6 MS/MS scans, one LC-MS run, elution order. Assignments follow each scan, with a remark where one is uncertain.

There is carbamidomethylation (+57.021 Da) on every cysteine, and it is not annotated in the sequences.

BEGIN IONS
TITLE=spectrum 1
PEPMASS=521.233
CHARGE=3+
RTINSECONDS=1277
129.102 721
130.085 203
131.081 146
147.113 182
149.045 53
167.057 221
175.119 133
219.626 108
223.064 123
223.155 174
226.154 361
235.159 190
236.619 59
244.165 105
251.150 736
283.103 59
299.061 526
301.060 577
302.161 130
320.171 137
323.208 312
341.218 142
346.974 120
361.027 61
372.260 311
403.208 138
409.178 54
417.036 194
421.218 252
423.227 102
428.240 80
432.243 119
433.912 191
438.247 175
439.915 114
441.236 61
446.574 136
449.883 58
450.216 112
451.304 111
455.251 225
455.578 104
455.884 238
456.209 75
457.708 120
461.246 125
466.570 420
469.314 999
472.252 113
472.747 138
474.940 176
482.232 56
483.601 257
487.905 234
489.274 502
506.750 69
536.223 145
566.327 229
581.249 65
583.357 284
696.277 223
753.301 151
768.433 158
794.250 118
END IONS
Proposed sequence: HLS(ph)TCDGQNPPKK, possible, 60%; else HLST(ph)CDGQNPPKK, possible, 40%
Localization is not certain.
Protein match: NF-kappa-B-repressing factor (NKRF, O15226)
Peak identities under the best match:
147.113  y1
372.260  y3
469.314  y4
235.159  y4(2+)
583.357  y5
768.433  y7
251.150  b2
794.250  b6
129.102  y1-H2O
130.085  y1-NH3
451.304  y4-H2O
566.327  y5-NH3
320.171  b3-H3PO4
421.218  b4-H3PO4
581.249  b5-H3PO4
696.277  b6-H3PO4
753.301  b7-H3PO4
223.155  a2
323.208  internal-PPK

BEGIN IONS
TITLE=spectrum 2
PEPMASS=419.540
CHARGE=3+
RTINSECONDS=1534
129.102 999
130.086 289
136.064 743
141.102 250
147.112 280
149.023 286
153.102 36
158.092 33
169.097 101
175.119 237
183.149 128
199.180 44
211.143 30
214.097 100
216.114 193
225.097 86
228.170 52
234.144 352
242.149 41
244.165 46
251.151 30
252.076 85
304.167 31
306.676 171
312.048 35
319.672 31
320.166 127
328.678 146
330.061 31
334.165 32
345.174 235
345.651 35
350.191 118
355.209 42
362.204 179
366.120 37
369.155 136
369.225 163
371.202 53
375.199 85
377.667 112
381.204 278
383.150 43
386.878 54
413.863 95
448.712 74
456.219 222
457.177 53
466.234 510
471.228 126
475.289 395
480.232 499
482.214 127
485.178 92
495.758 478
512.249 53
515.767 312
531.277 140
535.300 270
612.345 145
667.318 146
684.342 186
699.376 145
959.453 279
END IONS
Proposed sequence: KVS(ph)YSHIQSK, confident, 99%
Share of listed intensity explained: 42%
Cleavages seen: 7 of 9
Protein match: Microtubule-associated protein 4 (MAP4, P27816)
Peak identities:
147.112  y1
234.144  y2
362.204  y3
475.289  y4
612.345  y5
306.676  y5(2+)
699.376  y6
350.191  y6(2+)
228.170  b2
129.102  y1-H2O
130.086  y1-NH3
345.174  y3-NH3
466.234  y8-H3PO4(2+)
515.767  y9-H3PO4(2+)
211.143  b2-NH3
684.342  b6-H3PO4
383.150  b6-NH3(2+)
386.878  precursor-H3PO4(3+)
413.863  precursor-NH3(3+)

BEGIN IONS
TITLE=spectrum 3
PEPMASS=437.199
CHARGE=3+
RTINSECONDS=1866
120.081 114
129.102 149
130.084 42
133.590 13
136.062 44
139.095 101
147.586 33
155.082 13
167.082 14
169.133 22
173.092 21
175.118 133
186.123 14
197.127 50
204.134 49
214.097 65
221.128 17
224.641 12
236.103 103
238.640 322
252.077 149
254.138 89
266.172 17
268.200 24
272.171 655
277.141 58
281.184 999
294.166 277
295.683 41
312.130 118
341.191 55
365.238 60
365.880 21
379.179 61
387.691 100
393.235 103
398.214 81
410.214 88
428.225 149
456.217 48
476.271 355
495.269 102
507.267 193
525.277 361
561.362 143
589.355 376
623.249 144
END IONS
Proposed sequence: RHVT(ph)LPSS(ph)PR, probable, 95%; else RHVT(ph)LPS(ph)SPR, unlikely, 5%
Localization is not certain.
Share of listed intensity explained: 52%
Cleavages seen: 5 of 9
Protein match: E3 ubiquitin-protein ligase UBR4 (UBR4, Q5T4S7)
Peak identities under the best match:
175.118  y1
272.171  y2
623.249  y5
312.130  y5(2+)
294.166  b2
147.586  b2(2+)
393.235  b3
341.191  y3-H3PO4
428.225  y4-H3PO4
525.277  y5-H3PO4
277.141  b2-NH3
476.271  b4-H3PO4
238.640  b4-H3PO4(2+)
589.355  b5-H3PO4
266.172  a2
365.238  a3

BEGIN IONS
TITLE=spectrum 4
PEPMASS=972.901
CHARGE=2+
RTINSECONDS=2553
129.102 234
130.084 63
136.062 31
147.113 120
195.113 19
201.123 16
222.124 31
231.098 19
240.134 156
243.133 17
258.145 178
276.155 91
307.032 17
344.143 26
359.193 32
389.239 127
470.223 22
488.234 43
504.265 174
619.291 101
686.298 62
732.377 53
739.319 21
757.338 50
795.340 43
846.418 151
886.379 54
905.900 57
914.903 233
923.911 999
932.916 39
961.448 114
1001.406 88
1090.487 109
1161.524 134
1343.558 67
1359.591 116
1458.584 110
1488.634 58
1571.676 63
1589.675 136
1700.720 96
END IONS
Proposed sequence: KETES(ph)EAEDNLDDLEK, confident, 99%
Share of listed intensity explained: 89%
Cleavages seen: 13 of 15
Protein match: Serine/arginine repetitive matrix protein 1 (SRRM1, Q8IYB3)
Peak identities:
147.113  y1
276.155  y2
389.239  y3
504.265  y4
619.291  y5
732.377  y6
846.418  y7
961.448  y8
1090.487  y9
1161.524  y10
258.145  b2
359.193  b3
488.234  b4
129.102  y1-H2O
130.084  y1-NH3
1359.591  y12-H3PO4
1488.634  y13-H3PO4
1589.675  y14-H3PO4
795.340  y14-H3PO4(2+)
240.134  b2-H2O
470.223  b4-H2O
686.298  b6-H3PO4
757.338  b7-H3PO4
886.379  b8-H3PO4
1001.406  b9-H3PO4
1343.558  b12-H3PO4
1458.584  b13-H3PO4
1571.676  b14-H3PO4
1700.720  b15-H3PO4
923.911  precursor-H3PO4(2+)
231.098  internal-ET
243.133  internal-LE
344.143  internal-LDD

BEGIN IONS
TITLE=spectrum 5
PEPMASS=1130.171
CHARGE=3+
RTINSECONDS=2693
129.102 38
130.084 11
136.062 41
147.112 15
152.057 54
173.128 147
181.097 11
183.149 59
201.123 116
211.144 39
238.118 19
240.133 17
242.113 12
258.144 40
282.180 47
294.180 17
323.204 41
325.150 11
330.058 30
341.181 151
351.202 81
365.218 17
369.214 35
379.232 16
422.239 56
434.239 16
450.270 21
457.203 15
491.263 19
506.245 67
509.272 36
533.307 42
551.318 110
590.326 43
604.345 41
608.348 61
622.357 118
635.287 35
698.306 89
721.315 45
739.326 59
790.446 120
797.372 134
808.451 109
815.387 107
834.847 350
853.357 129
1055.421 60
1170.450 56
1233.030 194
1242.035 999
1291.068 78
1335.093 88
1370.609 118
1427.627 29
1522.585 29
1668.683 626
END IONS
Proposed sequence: TVGT(ph)PIASVPGSTNTGTVPGSEKDSDSMETEEK, probable, 85%
Share of listed intensity explained: 74%
Cleavages seen: 12 of 32
Protein match: 26S proteasome non-ATPase regulatory subunit 1 (PSMD1, Q99460)
Peak identities:
147.112  y1
506.245  y4
635.287  y5
853.357  y7
1055.421  y9
1170.450  y10
1668.683  y15
834.847  y15(2+)
1242.035  y24(2+)
1335.093  y26(2+)
1370.609  y27(2+)
201.123  b2
258.144  b3
129.102  y1-H2O
130.084  y1-NH3
1233.030  y24-H2O(2+)
240.133  b3-H2O
341.181  b4-H3PO4
551.318  b6-H3PO4
622.357  b7-H3PO4
808.451  b9-H3PO4
173.128  a2
183.149  internal-PI-CO
211.144  internal-PI
242.113  internal-PGS
282.180  internal-PIA
369.214  internal-PIAS
457.203  internal-PGSTN

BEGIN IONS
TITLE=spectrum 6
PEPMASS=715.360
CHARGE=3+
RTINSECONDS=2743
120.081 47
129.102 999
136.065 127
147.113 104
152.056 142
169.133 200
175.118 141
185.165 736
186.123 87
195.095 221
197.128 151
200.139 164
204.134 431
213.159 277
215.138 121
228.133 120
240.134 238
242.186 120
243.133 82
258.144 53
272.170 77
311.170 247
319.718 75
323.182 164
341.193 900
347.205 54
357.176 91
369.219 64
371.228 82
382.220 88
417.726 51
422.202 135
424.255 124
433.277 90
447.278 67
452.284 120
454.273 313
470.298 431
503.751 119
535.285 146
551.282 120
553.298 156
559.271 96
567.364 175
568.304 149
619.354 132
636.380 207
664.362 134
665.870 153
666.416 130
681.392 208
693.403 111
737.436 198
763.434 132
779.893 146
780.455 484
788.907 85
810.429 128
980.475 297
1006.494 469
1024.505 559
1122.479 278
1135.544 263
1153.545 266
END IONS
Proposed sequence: VLKEPVNLEGDDTS(ph)LIHGK, probable, 90%; else VLKEPVNLEGDDT(ph)SLIHGK, unlikely, 5%
Localization is not certain.
Share of listed intensity explained: 71%
Cleavages seen: 11 of 18
Protein match: Sodium-dependent neutral amino acid transporter B(0)AT2 (SLC6A15, Q9H2J7)
Peak identities under the best match:
147.113  y1
204.134  y2
341.193  y3
454.273  y4
567.364  y5
1122.479  y10
213.159  b2
470.298  b4
666.416  b6
780.455  b7
447.278  b8(2+)
129.102  y1-H2O
186.123  y2-H2O
323.182  y3-H2O
636.380  y6-H3PO4
737.436  y7-H3PO4
369.219  y7-H3PO4(2+)
1024.505  y10-H3PO4
1153.545  y11-H3PO4
788.907  y15-H3PO4(2+)
452.284  b4-H2O
763.434  b7-NH3
382.220  b7-NH3(2+)
185.165  a2
169.133  internal-PV-CO
197.128  internal-PV
200.139  internal-NL-CO
215.138  internal-LE-CO
228.133  internal-NL
240.134  internal-KE-H2O
242.186  internal-LK
243.133  internal-LE
258.144  internal-KE
311.170  internal-PVN
357.176  internal-NLE
371.228  internal-LKE
424.255  internal-PVNL
553.298  internal-PVNLE

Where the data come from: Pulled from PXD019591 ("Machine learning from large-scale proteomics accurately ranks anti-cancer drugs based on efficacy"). Sample organism: Homo sapiens. Sample details: material: cancer cell line. Protein cleavage by trypsin. These spectra were measured on Q Exactive Plus.